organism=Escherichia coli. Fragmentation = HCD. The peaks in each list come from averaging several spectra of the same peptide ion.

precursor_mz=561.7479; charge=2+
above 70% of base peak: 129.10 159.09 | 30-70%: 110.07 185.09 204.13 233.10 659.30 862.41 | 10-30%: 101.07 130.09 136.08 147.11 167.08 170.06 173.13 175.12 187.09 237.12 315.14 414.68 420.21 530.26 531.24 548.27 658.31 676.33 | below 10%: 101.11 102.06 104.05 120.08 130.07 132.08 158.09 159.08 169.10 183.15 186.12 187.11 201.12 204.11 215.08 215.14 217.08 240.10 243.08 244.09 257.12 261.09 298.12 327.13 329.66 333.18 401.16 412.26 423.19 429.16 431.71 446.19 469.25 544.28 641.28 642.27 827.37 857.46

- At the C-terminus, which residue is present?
  Lysine (K).

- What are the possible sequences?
  1) EMWQQSEGK [secure]

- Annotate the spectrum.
  y1: 147.11
y2: 204.13
y3: 333.18
y4: 420.21
y5: 548.27
y6: 676.33
y7: 862.41
y7++: 431.71
b2: 261.09
y1-H2O: 129.10
y1-NH3: 130.09
y2-H2O: 186.12
y2-NH3: 187.11
y5-H2O: 530.26
y5-NH3: 531.24
y6-H2O: 658.31
y6-NH3: 659.30
y6-H2O++: 329.66
y7-NH3++: 423.19
b2-H2O: 243.08
b3-H2O: 429.16
a1: 102.06
a2: 233.10
int SE: 217.08
int QQ: 257.12
int WQ: 315.14
int MWQ: 446.19
immonium Q: 101.07
immonium K: 101.11
immonium M: 104.05
immonium W: 159.09

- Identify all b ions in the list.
  b2.

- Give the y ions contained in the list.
  y1, y2, y3, y4, y5, y6 and y7.

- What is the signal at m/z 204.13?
  mz=204.13; ion=y2; description=the last 2 residues (GK), charge 1+